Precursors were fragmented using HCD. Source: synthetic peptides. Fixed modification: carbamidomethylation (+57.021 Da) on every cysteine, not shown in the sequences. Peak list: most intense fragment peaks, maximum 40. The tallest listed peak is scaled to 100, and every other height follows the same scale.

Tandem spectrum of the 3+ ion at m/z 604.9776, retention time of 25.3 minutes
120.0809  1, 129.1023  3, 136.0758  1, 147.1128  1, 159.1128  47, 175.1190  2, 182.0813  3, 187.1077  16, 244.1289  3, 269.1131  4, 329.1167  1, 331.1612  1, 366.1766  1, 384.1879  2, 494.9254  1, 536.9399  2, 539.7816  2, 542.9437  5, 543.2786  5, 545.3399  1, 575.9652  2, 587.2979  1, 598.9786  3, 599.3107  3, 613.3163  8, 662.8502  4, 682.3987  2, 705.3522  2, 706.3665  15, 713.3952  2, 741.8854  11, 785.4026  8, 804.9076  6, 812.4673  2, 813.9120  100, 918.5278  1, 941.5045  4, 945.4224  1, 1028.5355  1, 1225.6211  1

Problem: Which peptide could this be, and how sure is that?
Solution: {"SVGSASVFCHVHKLER": 0.99}

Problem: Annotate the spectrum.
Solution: 813.9120 is y14++ | 159.1128 is a2 | 187.1077 is b2 | 706.3665 is y11++ | 741.8854 is y12++ | 613.3163 is y9++ | 785.4026 is y13++ | 804.9076 is y14-H2O++ | 543.2786 is y14+++ iso1 | 542.9437 is y14+++ | 662.8502 is y10++ | 599.3107 is precursor-H2O+++ iso1 | 244.1289 is b3 | 598.9786 is precursor-H2O+++ | 682.3987 is y5 | 384.1879 is b5-H2O | 175.1190 is y1 | 539.7816 is y8++ | 575.9652 is y15+++ | 918.5278 is y7 | 120.0809 is Imm-F | 545.3399 is y4 | 1225.6211 is y9 | 331.1612 is b4